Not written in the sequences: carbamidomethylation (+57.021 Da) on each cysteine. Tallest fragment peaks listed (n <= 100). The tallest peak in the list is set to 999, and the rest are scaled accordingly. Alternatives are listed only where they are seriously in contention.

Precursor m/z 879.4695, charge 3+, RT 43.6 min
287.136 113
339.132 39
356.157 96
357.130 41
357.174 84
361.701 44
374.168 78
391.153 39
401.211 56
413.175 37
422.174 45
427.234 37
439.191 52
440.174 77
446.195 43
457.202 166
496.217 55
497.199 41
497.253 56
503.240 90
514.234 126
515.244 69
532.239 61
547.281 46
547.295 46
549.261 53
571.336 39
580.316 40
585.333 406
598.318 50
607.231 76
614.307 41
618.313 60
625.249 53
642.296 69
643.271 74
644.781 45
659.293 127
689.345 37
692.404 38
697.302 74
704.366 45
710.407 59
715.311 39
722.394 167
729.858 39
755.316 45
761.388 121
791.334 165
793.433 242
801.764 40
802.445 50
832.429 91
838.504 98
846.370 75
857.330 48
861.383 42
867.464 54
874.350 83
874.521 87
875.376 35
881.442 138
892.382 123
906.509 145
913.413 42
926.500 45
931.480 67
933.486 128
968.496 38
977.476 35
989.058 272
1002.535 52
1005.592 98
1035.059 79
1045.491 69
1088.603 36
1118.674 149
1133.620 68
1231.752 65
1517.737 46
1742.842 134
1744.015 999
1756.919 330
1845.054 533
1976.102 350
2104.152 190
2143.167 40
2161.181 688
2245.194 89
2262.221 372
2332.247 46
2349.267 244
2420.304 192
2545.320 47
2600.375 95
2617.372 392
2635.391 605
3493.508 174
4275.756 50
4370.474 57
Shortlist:
#1 TNASTGQMTPATSGVLLVLAHPALER picked at isotope +1, probability 90%
Modified residues: none; Chemical formula: C113H191N33O37S; Theoretical neutral mass: 2634.3799 Da; Bond coverage: 16 of 25; Precursor neutral mass: 2635.387 Da (M+1 peak); Order taken from the database: T1-N2, P10-V15, P22-L24, E25-R26
Marked peaks: 1744.015: y17, 2161.181: y21, 2635.391: precursor, 1845.054: y18, 585.333: y5, 2262.221: y22, 1976.102: y19, 2349.267: y23, 793.433: y7, 2420.304: y24, 2104.152: y20, 722.394: y6, 457.202: b5-H2O, 791.334: b8, 1118.674: y10, 906.509: y8, 514.234: b6-H2O, 892.382: b9, 287.136: b3, 1005.592: y9, 356.157: b4-H2O, 2245.194: y22-NH3, 357.174: int PATS, 374.168: b4, 643.271: b7-NH3, 1231.752: y11, 532.239: b6, 2332.247: b24, 1517.737: b16, 361.701: y6 2+, 2143.167: y21-H2O

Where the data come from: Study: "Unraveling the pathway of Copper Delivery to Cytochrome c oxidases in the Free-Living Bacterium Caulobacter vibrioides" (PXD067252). The sample comes from Caulobacter vibrioides NA1000. Sample details: strain: NA1000; material: whole cells. Protease used: trypsin. Which instrument? timsTOF Pro.